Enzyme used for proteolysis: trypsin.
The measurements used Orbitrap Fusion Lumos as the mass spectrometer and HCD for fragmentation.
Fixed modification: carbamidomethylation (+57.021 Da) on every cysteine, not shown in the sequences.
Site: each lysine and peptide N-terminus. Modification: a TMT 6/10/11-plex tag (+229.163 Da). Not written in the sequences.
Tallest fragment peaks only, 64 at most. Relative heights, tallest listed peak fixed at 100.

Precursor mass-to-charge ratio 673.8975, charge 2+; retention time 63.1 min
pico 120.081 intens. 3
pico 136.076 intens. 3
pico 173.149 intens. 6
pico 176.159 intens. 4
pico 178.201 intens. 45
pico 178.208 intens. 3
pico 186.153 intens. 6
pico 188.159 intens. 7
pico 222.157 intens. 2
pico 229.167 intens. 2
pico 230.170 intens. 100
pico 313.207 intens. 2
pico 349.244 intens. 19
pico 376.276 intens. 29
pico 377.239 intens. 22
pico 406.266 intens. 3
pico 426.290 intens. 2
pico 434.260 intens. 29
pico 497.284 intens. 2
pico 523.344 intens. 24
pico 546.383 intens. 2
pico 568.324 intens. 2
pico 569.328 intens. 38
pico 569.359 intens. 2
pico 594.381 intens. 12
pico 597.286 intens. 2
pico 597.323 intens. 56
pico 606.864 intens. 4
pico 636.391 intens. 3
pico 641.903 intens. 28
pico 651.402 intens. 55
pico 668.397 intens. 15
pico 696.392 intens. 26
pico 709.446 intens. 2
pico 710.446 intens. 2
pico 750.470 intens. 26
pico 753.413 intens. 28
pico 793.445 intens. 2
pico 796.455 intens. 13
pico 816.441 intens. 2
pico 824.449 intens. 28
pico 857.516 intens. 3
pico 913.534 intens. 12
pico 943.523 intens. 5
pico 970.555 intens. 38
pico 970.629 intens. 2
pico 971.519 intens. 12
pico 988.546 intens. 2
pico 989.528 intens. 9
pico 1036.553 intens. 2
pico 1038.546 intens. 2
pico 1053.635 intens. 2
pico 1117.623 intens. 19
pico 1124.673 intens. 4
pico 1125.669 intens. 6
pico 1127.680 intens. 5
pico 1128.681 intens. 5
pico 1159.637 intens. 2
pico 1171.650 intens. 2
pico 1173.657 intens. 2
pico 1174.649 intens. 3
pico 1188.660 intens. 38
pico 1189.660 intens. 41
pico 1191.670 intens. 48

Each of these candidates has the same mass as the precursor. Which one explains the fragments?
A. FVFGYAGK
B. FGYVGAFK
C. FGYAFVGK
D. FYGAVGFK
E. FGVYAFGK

Option B: FGYVGAFK.

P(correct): 99%
Fragment assignments: {"tag ion": 230.170, "b3": 597.323, "y4": 651.402, "y7": 970.555, "a3": 569.328, "y1": 376.276, "b2": 434.260, "b5": 753.413, "b6": 824.449, "b4": 696.392, "y5": 750.470, "y2": 523.344, "b1": 377.239, "a1": 349.244, "a4": 668.397, "a6": 796.455, "b7": 971.519, "y3": 594.381, "y6": 913.534, "a7": 943.523, "a2": 406.266, "imm(Y)": 136.076, "imm(F)": 120.081}